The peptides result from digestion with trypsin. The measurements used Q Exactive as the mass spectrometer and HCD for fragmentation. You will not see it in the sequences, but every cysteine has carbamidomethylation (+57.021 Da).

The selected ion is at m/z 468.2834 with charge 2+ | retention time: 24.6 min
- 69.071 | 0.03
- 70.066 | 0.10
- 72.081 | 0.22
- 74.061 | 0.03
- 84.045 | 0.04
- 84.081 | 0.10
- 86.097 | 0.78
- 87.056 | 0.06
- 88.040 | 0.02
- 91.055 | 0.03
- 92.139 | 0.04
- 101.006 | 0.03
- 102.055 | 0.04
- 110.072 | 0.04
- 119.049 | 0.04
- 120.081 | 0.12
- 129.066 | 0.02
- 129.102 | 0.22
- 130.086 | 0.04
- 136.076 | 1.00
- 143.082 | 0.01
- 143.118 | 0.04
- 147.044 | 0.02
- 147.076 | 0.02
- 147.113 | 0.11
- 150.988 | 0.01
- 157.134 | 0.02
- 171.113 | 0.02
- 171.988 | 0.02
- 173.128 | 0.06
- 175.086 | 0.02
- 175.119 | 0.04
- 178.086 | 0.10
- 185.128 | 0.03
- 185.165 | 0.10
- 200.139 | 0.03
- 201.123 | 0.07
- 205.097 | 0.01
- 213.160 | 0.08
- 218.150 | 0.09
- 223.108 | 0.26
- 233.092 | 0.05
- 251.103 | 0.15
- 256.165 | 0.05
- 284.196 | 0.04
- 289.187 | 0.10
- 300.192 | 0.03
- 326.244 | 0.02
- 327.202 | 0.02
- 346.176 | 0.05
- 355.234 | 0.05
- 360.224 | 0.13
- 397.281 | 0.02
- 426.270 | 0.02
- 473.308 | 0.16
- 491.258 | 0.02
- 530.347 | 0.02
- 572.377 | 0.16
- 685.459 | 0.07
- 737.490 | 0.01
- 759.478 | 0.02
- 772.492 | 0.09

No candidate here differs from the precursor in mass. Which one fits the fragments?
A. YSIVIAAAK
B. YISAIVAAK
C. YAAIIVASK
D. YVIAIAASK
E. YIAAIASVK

Choice A, YSIVIAAAK.

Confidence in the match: firm
Assigned peaks: 72.081 -> imm. V, 84.081 -> imm. K-NH3, 86.097 -> imm. L/I, 129.102 -> y1-H2O, 130.086 -> y1-NH3, 136.076 -> imm. Y, 143.082 -> AA internal, 147.113 -> y1, 157.134 -> IA-CO internal, 185.128 -> IA internal, 185.165 -> IV-CO internal, 200.139 -> y2-H2O, 201.123 -> y2-NH3, 213.160 -> IV internal, 218.150 -> y2, 223.108 -> a2, 233.092 -> b2-H2O, 251.103 -> b2, 256.165 -> IAA internal, 284.196 -> VIA internal, 289.187 -> y3, 300.192 -> SIV internal, 326.244 -> IVI internal, 327.202 -> IAAA internal, 346.176 -> b3-H2O, 355.234 -> VIAA internal, 360.224 -> y4, 397.281 -> IVIA internal, 473.308 -> y5, 572.377 -> y6, 685.459 -> y7, 772.492 -> y8